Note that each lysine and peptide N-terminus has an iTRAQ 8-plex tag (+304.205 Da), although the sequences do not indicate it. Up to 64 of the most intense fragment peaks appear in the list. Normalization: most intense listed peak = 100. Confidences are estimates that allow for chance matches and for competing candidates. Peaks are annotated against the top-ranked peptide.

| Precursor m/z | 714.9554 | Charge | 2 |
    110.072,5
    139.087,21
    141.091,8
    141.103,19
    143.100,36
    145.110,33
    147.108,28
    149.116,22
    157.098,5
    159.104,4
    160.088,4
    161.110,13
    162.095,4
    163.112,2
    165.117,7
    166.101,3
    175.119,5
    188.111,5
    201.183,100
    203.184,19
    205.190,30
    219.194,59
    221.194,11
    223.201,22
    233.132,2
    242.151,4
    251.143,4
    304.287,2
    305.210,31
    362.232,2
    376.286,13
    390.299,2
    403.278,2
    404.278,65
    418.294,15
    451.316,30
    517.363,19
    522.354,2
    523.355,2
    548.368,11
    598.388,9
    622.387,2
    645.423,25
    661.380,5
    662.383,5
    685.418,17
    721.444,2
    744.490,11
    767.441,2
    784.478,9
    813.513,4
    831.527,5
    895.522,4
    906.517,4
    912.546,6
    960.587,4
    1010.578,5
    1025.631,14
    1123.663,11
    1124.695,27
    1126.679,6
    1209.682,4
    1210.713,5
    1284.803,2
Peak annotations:
* 305.21 = intact tag
* 376.29 = a1
* 404.28 = b1
* 451.32 = y1
* 517.36 = b2
* 598.39 = y2
* 645.42 = b3
* 685.42 = y3
* 744.49 = b4
* 784.48 = y4
* 813.51 = b5-H2O
* 831.53 = b5
* 895.52 = y5-NH3
* 912.55 = y5
* 960.59 = b6-H2O
* 1025.63 = y6
What it could be:
  VLQVSFK 0.99
Molecular formula: C53[13C]14H113N15[15N]2O16 | Theoretical neutral mass: 1427.8962 Da | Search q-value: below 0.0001 | Measured neutral mass: 1427.896 Da

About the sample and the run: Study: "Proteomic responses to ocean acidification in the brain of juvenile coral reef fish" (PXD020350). Sampled organism(s): Acanthochromis polyacanthus. Experimental condition: material: whole brain; time: juvenile, 5 weeks old; extract: protein, tryptic peptides, SCX fractionated; mixed channels: control and elevated CO2 (short-term, long-term, inter-generational) for sensitive and tolerant parental phenotypes. The proteins were cleaved with trypsin. Data were collected on Q Exactive HF.